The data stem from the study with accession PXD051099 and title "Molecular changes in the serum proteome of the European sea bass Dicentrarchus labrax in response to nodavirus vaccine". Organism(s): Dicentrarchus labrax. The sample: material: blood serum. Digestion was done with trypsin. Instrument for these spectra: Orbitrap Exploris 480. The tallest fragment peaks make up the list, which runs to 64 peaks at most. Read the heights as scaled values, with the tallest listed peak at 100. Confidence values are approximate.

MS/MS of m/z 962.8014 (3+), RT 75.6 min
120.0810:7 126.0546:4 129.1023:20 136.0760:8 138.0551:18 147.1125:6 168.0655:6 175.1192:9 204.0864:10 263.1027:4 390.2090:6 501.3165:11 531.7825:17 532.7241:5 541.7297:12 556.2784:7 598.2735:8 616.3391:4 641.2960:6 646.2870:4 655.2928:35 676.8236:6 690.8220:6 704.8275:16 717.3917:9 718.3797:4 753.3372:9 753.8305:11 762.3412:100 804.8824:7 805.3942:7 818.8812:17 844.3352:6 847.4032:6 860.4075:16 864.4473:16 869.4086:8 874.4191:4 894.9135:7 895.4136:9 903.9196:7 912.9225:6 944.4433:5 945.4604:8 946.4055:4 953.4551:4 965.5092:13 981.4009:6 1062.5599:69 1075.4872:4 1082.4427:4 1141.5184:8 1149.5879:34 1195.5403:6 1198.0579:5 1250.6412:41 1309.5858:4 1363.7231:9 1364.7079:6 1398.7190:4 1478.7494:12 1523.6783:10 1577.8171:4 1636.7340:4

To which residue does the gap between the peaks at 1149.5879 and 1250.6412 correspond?
A difference of 101.0533 is observed; it matches threonine (T), residue mass 101.0477.

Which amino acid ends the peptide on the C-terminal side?
R, that is, arginine.

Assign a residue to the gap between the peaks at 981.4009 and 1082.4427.
The match is threonine (T): gap 101.0418, residue mass 101.0477.

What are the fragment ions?
y1 = 175.12, y4 = 501.32, y5 = 616.34, y6 = 717.39, y7 = 864.45, y8 = 965.51, y9 = 1062.56, y9++ = 531.78, y10 = 1149.59, y11 = 1250.64, y12 = 1363.72, y13 = 1478.75, y14 = 1577.82, b8 = 844.34, b9 = 981.40, b10 = 1082.44, b10++ = 541.73, b11 = 1195.54, b11++ = 598.27, b12 = 1309.59, b12++ = 655.29, b13++ = 704.83, b14 = 1523.68, b14++ = 762.34, b15++ = 818.88, b16++ = 869.41, b17++ = 912.92, b10-H2O++ = 532.72, b12-H2O++ = 646.29, b14-H2O++ = 753.34, b14-NH3++ = 753.83, b16-H2O++ = 860.41, b17-H2O++ = 903.92, imm. F = 120.08

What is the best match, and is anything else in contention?
[Gln->pyro-Glu]-QADDSTSRHTLNVDITSPTFTDVNLR
Estimated probability: 99%

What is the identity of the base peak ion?
Ion: b14++. m/z: 762.3412. Corresponds to the first 14 residues (QADDSTSRHTLNVD), charge 2+.

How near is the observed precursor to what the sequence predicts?
The theoretical value, m/z 962.8003, yields a relative error of +1.1 ppm.